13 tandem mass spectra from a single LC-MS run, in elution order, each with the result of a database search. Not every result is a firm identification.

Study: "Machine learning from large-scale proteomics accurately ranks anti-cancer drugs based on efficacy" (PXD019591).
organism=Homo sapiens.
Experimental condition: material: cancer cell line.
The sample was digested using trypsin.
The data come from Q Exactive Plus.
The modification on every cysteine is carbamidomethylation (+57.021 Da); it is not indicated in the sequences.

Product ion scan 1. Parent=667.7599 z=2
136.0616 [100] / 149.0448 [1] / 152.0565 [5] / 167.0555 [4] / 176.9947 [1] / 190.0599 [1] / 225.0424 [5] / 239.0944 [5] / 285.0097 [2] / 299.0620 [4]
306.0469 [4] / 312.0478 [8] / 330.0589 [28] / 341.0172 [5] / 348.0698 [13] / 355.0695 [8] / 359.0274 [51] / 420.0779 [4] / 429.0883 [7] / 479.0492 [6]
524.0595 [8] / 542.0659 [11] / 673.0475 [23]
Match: GSSS[Phospho]ANPVNS[Phospho]VR (very low); GSS[Phospho]SANPVNS[Phospho]VR (very low); GS[Phospho]SSANPVNS[Phospho]VR (very low)
Localization is not certain.
Observed mass: 1333.505 Da
Interpreted peaks (first sequence): -

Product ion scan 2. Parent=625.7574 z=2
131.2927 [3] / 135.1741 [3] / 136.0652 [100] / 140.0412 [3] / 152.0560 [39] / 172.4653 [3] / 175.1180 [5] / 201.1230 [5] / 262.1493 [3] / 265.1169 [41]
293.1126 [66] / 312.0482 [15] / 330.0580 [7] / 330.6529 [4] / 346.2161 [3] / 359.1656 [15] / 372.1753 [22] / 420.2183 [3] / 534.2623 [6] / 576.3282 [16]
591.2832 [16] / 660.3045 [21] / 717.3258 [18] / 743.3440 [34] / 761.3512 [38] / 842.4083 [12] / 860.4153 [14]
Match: YEVTS[Phospho]GGGGTSR (high)
Modifications: phosphorylation on S5
Calculated mass: 1249.4976 Da
Explained intensity: 43%
Backbone bonds with an ion: 6 of 11
Observed mass: 1249.500 Da
Interpreted peaks:
- 175.12: y1
- 201.12: internal VT
- 262.15: y2
- 265.12: a2
- 293.11: b2
- 330.65: y8-H3PO4++
- 420.22: y4
- 534.26: y6
- 591.28: y7
- 660.30: y8-H3PO4
- 761.35: y9-H3PO4
- 860.42: y10-H3PO4

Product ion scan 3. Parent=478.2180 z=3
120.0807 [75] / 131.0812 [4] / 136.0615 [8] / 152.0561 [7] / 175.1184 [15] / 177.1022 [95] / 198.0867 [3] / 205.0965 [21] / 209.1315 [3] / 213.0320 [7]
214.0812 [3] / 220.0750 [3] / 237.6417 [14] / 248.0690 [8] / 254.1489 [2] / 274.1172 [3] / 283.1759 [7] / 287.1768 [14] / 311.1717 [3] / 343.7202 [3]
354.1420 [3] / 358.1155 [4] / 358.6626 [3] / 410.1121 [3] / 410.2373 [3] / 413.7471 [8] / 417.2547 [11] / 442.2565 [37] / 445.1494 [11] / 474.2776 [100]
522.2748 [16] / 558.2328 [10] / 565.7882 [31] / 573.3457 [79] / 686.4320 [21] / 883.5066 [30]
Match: GFSCGS[Phospho]AIVGGGKR (high)
Modifications: phosphorylation on S6
Calculated mass: 1431.6330 Da
Explained intensity: 88%
Backbone bonds with an ion: 6 of 13
Observed mass: 1431.632 Da
Interpreted peaks:
- 120.08: Imm-F
- 175.12: y1
- 177.10: a2
- 205.10: b2
- 209.13: y4++
- 220.08: internal SC-CO
- 237.64: y5++
- 248.07: internal SC
- 274.12: b3-H2O
- 287.18: y6++
- 343.72: y7++
- 413.75: y9-H3PO4++
- 417.25: y4
- 442.26: y10-H3PO4++
- 474.28: y5
- 522.27: y11-H3PO4++
- 565.79: y12-H3PO4++
- 573.35: y6
- 686.43: y7
- 883.51: y10-H3PO4

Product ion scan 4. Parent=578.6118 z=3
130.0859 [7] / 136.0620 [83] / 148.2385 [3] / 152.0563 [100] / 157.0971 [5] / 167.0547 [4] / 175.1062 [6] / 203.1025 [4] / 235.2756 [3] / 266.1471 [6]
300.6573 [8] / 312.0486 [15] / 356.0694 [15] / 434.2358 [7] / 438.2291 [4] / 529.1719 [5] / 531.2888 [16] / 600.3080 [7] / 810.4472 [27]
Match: TTSQAHSLPLS[Phospho]PASTR (fairly high)
Modifications: phosphorylation on S11
Calculated mass: 1732.8145 Da
Explained intensity: 25%
Backbone bonds with an ion: 3 of 15
Observed mass: 1732.814 Da
Interpreted peaks:
- 175.11: a2
- 203.10: b2
- 266.15: y5++
- 300.66: y6-H3PO4++
- 434.24: y4
- 531.29: y5
- 600.31: y6-H3PO4
- 810.45: y8-H3PO4

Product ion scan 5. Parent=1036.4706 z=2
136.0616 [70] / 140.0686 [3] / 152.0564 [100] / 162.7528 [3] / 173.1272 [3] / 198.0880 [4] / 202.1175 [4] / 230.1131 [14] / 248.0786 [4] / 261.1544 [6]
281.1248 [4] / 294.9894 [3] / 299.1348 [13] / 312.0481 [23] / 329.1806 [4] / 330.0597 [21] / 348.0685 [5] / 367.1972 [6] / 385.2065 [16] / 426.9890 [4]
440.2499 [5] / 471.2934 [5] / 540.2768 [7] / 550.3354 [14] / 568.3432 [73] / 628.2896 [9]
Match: QTSIQSPSSYGNSS[Phospho]PPLNK (low); QTSIQSPSSYGNS[Phospho]SPPLNK (very low); QTSIQSPSS[Phospho]YGNSSPPLNK (very low)
Localization is not certain.
Observed mass: 2070.927 Da
Interpreted peaks (first sequence):
- 202.12: a2
- 230.11: b2
- 261.15: y2
- 299.13: b3-H2O
- 329.18: internal SIQ
- 471.29: y4
- 540.28: b5-H2O
- 568.34: y5
- 628.29: b6-NH3

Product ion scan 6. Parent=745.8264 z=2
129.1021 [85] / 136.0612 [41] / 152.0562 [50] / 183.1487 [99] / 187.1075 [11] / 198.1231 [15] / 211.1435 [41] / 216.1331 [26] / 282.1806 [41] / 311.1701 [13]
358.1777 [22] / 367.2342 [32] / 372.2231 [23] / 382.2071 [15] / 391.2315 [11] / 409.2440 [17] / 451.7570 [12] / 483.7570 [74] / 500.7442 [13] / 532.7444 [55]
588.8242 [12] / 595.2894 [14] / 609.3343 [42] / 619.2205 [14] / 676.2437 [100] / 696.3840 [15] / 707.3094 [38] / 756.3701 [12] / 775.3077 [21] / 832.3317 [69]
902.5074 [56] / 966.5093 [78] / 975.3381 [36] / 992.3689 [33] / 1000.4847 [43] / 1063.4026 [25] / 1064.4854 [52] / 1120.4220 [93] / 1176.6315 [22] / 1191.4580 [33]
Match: VSLAGACGVGGY[Phospho]GSR (high)
Modifications: phosphorylation on Y12
Calculated mass: 1489.6385 Da
Explained intensity: 32%
Backbone bonds with an ion: 9 of 14
Observed mass: 1489.638 Da
Interpreted peaks:
- 187.11: b2
- 282.18: b3-H2O
- 619.22: y5
- 676.24: y6
- 775.31: y7
- 832.33: y8
- 975.34: y9-NH3
- 992.37: y9
- 1063.40: y10
- 1120.42: y11
- 1191.46: y12

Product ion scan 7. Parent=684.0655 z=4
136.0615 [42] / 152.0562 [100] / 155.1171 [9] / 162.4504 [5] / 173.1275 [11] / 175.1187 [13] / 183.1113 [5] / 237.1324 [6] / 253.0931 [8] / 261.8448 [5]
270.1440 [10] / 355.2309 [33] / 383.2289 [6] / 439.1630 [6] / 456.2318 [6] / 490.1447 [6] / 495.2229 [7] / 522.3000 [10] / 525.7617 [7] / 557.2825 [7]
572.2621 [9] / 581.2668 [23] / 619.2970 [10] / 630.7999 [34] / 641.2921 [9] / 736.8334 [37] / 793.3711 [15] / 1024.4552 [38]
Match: S[Phospho]LSLSLADSGHLPDVHGFNSYGSHR (medium); SLS[Phospho]LSLADSGHLPDVHGFNSYGSHR (very low); SLSLSLADS[Phospho]GHLPDVHGFNSYGSHR (very low); SLSLS[Phospho]LADSGHLPDVHGFNSYGSHR (very low)
Localization is not certain.
Observed mass: 2732.233 Da
Interpreted peaks (first sequence):
- 175.12: y1
- 183.11: b2-H3PO4
- 237.13: internal VH
- 253.09: a2
- 270.14: b3-H3PO4
- 383.23: b4-H3PO4
- 456.23: y4
- 525.76: b11-H3PO4++
- 572.26: y10-H2O++
- 581.27: y10++
- 619.30: y5
- 630.80: y11++
- 736.83: y13++
- 793.37: y14++
- 1024.46: y9

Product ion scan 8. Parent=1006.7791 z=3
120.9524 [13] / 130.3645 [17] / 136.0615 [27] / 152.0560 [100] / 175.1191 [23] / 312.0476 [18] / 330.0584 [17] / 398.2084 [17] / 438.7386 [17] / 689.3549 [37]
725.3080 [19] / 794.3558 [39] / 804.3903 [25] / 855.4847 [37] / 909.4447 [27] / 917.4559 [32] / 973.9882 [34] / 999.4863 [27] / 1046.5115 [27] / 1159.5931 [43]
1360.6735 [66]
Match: MTNNEDSLS[Phospho]PTSSTLSNLELDAAEKDR (medium); MTNNEDS[Phospho]LSPTSSTLSNLELDAAEKDR (very low); MT[Phospho]NNEDSLSPTSSTLSNLELDAAEKDR (very low)
Localization is not certain.
Observed mass: 3017.315 Da
Interpreted peaks (first sequence):
- 175.12: y1
- 689.35: y6
- 804.39: y7
- 973.99: y18++
- 1046.51: y9
- 1159.59: y10
- 1360.67: y12

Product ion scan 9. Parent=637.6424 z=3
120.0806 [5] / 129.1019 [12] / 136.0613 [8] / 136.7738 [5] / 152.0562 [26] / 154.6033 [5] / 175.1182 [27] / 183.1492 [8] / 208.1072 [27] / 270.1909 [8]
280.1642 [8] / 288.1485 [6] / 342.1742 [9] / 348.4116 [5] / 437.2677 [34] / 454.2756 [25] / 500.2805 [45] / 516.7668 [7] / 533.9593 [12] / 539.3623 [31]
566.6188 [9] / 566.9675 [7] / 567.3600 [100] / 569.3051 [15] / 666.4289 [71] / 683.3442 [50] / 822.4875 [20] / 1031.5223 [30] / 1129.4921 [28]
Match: RIPSIVSS[Phospho]PLNS[Phospho]PLDR (medium); RIPSIVS[Phospho]SPLNS[Phospho]PLDR (very low)
Localization is not certain.
Observed mass: 1909.905 Da
Interpreted peaks (first sequence):
- 175.12: y1
- 270.19: b2
- 342.17: y6-H3PO4++
- 454.28: b4
- 500.28: y4
- 539.36: a5
- 567.36: b5
- 569.31: y5-H3PO4
- 666.43: b6
- 683.34: y6-H3PO4
- 822.49: b8-H3PO4

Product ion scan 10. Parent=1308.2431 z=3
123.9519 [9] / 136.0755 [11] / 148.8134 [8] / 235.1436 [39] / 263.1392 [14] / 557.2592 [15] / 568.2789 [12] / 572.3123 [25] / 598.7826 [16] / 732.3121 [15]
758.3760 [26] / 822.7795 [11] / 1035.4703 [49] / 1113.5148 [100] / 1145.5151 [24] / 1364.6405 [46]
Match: YVEPPEMIGPMRPEQFSDEVEPAT[Phospho]PEEGEPATQR (low)
Observed mass: 3921.707 Da
Interpreted peaks:
- 136.08: Imm-Y
- 235.14: a2
- 263.14: b2
- 557.26: y10++
- 568.28: b5-H2O
- 572.31: y5
- 598.78: y11-H3PO4++
- 758.38: y7
- 1113.51: b10
- 1364.64: y13-H3PO4

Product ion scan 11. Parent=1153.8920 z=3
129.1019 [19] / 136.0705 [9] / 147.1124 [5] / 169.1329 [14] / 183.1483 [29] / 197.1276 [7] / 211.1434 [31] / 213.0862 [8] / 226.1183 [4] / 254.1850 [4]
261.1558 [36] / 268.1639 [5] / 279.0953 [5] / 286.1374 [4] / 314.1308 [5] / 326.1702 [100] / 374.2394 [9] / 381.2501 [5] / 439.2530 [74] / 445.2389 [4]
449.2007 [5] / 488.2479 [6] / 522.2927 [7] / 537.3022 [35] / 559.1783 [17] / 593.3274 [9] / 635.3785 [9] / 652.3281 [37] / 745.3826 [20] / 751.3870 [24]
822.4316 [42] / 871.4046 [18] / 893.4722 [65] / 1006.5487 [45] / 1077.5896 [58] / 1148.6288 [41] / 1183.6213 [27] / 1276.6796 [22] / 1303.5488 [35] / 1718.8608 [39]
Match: QPLPTAAGEEMT[Phospho]PPAGLAEELPPQPQLQQQGR (very low); QPLPT[Phospho]AAGEEMTPPAGLAEELPPQPQLQQQGR (very low)
Localization is not certain.
Observed mass: 3458.654 Da
Interpreted peaks (first sequence):
- 226.12: b2
- 488.25: y4
- 537.30: b5
- 751.39: y13-NH3++
- 1077.59: y20++
- 1276.68: y11
- 1718.86: y15

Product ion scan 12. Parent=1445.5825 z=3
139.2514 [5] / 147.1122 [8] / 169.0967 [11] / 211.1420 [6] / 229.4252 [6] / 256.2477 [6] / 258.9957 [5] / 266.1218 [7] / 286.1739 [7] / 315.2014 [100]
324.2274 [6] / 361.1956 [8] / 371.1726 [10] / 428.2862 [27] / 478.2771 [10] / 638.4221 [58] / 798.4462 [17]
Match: HQIVTMS[Phospho]NDVSEEESEEEEEDS[Phospho]DEEEVELCPILPAK (very low); HQIVTMS[Phospho]NDVSEEES[Phospho]EEEEEDSDEEEVELCPILPAK (very low); HQIVTMS[Phospho]NDVS[Phospho]EEESEEEEEDSDEEEVELCPILPAK (very low); HQIVTMSNDVS[Phospho]EEESEEEEEDS[Phospho]DEEEVELCPILPAK (very low)
Localization is not certain.
Observed mass: 4333.726 Da
Interpreted peaks (first sequence):
- 147.11: y1
- 169.10: internal PA
- 211.14: internal PI
- 266.12: b2
- 315.20: y3
- 324.23: internal PIL
- 361.20: b3-H2O
- 371.17: internal LCP
- 428.29: y4
- 478.28: b4
- 638.42: y6
- 798.45: y7

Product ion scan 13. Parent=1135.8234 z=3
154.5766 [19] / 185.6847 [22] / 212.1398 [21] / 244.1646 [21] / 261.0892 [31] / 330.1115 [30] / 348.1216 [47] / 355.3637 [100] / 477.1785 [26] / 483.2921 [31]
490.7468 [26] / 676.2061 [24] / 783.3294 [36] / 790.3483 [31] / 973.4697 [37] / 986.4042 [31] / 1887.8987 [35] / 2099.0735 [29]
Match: MESMEIIEEIQCQTQQENLSSNSDGIS[Phospho]PK (low)
Observed mass: 3404.448 Da
Interpreted peaks:
- 244.16: y2
- 261.09: b2
- 330.11: b3-H2O
- 348.12: b3
- 483.29: y5-H3PO4
- 783.33: y7
- 973.47: y10-H3PO4